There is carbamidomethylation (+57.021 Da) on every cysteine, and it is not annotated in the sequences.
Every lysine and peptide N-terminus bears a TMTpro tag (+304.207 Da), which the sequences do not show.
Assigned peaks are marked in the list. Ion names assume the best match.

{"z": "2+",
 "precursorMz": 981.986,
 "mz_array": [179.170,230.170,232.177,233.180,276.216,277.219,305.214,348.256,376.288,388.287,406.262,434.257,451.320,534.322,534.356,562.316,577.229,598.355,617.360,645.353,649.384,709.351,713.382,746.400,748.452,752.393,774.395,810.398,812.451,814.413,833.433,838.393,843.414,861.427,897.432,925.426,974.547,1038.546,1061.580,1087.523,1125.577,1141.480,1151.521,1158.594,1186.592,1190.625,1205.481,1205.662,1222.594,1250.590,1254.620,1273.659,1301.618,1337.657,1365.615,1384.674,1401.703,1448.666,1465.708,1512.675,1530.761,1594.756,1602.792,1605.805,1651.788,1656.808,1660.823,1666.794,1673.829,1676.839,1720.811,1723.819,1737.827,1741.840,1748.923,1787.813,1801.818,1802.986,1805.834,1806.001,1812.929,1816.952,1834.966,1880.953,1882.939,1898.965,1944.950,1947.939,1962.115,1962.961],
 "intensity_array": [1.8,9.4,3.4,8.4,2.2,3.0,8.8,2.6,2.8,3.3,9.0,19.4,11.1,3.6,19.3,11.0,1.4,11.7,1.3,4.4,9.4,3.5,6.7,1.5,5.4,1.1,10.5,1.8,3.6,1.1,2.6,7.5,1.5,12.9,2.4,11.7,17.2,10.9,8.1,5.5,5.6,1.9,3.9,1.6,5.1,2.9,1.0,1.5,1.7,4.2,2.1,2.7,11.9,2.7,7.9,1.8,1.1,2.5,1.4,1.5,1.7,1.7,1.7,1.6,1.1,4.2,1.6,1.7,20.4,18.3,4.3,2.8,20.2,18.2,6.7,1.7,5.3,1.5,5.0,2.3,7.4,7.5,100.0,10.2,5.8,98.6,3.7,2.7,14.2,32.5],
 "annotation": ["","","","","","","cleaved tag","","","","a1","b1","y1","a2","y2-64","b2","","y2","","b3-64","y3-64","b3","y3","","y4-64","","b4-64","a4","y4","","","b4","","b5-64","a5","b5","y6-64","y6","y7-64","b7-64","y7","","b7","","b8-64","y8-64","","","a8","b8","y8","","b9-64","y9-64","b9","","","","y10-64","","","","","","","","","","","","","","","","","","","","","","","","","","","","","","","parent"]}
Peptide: EQM[+15.9949]ESPEVDM[+15.9949]K
ID confidence: 99%
PTMs: oxidation on M3 and oxidation on M10
Share of listed intensity explained: 41%
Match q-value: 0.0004
From protein: Titin (TTN, A0A9F5I8Y1)
Protein's organism: Python bivittatus

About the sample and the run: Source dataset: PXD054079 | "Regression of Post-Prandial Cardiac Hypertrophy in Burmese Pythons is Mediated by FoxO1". The material is from Python bivittatus. Sample conditions: material: heart ventricle tissue; mixed: pooled feeding timepoints (TMT multiplex). Cleaved with trypsin. The spectra were recorded on Q Exactive HF-X. Where isotope peaks gave a fragment's charge, it was converted to its singly charged m/z.